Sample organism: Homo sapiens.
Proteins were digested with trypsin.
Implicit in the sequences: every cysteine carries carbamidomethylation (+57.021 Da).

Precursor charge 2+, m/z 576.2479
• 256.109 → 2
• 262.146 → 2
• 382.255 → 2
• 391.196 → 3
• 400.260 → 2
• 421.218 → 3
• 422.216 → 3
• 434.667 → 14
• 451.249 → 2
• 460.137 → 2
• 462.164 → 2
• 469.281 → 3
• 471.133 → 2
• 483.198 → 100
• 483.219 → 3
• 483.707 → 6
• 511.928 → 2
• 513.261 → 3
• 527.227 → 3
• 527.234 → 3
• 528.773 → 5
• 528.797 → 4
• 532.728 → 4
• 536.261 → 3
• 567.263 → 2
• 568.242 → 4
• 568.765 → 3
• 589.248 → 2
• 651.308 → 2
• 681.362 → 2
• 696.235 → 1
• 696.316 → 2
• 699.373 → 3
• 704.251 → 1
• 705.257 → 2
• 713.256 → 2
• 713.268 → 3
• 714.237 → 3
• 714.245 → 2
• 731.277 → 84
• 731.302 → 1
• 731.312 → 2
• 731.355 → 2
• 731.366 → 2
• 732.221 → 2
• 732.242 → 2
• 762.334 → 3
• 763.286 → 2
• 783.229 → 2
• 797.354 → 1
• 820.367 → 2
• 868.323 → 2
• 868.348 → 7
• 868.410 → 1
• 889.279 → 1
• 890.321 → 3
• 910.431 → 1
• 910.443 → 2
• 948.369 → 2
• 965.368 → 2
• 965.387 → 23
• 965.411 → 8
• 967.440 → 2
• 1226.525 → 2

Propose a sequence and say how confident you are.
#1 SVPHPY[Phospho]ESR (confidence 99%)

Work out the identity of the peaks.
262.15: y2; 391.20: y3; 731.28: y5; 868.32: y6; 434.67: y6 2+; 965.39: y7; 483.20: y7 2+; 532.73: y8 2+; 421.22: b4; 713.27: y5-H2O; 714.25: y5-NH3; 948.37: y7-NH3